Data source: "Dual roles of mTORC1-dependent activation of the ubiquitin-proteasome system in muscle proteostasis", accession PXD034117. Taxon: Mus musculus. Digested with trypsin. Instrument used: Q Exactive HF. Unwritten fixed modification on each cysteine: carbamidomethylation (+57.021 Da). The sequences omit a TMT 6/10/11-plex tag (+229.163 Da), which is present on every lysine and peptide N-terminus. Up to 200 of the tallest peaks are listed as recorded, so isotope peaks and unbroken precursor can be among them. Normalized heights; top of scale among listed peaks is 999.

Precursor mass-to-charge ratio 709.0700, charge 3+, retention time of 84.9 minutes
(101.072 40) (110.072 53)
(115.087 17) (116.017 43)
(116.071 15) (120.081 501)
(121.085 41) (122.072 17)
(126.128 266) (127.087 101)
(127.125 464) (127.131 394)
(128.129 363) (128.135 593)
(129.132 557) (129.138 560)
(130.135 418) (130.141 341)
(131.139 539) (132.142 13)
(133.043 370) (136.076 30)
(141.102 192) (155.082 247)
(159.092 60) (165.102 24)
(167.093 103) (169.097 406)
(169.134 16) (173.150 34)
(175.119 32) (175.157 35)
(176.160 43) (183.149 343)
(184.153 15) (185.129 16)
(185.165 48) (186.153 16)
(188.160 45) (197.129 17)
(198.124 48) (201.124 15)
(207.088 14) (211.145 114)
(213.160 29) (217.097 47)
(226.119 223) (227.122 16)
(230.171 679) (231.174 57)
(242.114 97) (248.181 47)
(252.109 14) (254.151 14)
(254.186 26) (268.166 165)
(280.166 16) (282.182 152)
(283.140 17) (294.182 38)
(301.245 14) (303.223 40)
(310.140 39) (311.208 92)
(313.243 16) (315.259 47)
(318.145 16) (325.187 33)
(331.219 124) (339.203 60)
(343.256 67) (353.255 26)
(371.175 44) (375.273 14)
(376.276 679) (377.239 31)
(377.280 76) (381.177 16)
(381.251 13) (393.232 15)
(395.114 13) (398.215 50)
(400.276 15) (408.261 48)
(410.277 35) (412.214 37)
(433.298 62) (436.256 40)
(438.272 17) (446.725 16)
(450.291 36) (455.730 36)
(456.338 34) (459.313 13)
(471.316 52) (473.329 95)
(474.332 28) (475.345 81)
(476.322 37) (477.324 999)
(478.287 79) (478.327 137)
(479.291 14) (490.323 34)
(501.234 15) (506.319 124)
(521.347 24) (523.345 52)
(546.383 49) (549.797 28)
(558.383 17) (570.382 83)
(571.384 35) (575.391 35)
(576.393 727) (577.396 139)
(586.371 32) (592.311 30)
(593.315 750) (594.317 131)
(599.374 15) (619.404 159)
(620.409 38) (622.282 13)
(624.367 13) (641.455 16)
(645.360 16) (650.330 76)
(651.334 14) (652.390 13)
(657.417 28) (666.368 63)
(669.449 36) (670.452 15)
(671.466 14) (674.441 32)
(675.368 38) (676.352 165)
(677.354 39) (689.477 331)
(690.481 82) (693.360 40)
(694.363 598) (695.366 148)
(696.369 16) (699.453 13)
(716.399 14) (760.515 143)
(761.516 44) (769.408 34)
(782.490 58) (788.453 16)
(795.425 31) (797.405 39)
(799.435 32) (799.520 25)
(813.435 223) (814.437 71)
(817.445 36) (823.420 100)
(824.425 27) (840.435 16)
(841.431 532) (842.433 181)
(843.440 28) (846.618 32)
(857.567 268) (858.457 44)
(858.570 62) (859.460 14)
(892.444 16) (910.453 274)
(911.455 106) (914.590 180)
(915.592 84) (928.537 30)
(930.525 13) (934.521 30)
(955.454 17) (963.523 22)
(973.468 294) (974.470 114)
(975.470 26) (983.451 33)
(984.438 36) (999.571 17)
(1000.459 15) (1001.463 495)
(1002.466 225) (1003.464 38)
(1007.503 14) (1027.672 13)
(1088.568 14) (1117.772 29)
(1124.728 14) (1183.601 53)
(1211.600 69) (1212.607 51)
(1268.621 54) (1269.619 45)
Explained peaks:
y1	376.28
y2	477.32
y3	576.39
y4	689.48
y5	760.52
y6	857.57
y7	914.59
y8	1027.67
y9	1124.73
b1	331.22
b2	478.29
b3	593.32
b4	694.36
b5	841.43
b6	1001.46
b8	1211.60
b9	1268.62
y2-H2O	459.31
y3-H2O	558.38
y4-H2O	671.47
b4-H2O	676.35
b5-H2O	823.42
b6-H2O	983.45
a1	303.22
a2	450.29
a4	666.37
a5	813.44
a6	973.47
a8	1183.60
internal-GP-CO	127.09
internal-PA-CO	141.10
internal-GP	155.08
internal-PA	169.10
internal-PL-CO	183.15
internal-AL	185.13
internal-LV-CO	185.17
internal-VT	201.12
internal-PL	211.15
internal-LV	213.16
internal-GPA	226.12
internal-PLG	268.17
internal-PAL	282.18
internal-LGPA	339.20
internal-CPL	371.18
internal-PALV	381.25
internal-PLGPA	436.26
F immonium	120.08
C(cam) immonium	133.04
cleaved tag	230.17
tag reporter	126.13
tag reporter	127.13
tag reporter	127.13
tag reporter	128.13
tag reporter	128.14
tag reporter	129.13
tag reporter	129.14
tag reporter	130.14
tag reporter	130.14
tag reporter	131.14
F immonium 13C	121.09
tag reporter 13C	132.14
internal-PL-CO 13C	184.15
internal-GPA 13C	227.12
cleaved tag 13C	231.17
y1 13C	377.28
y2 13C	478.33
b2 13C	479.29
y3 13C	577.40
b3 13C	594.32
b4-H2O 13C	677.35
y4 13C	690.48
b4 13C	695.37
b4 13C2	696.37
y5 13C	761.52
a5 13C	814.44
b5-H2O 13C	824.43
b5 13C	842.43
b5 13C2	843.44
y6 13C	858.57
y7 13C	915.59
a6 13C	974.47
a6 13C2	975.47
b6 13C	1002.47
b6 13C2	1003.46
b8 13C	1212.61
b9 13C	1269.62
Best match: TFDTFCPLGPALVTK
P(correct): 0.99
Monoisotopic mass: 2124.1695 Da | Precursor mass error: +8.8 ppm | Protein's organism: Mus musculus | Measured neutral mass: 2124.188 Da | Residues whose order the peaks leave open: none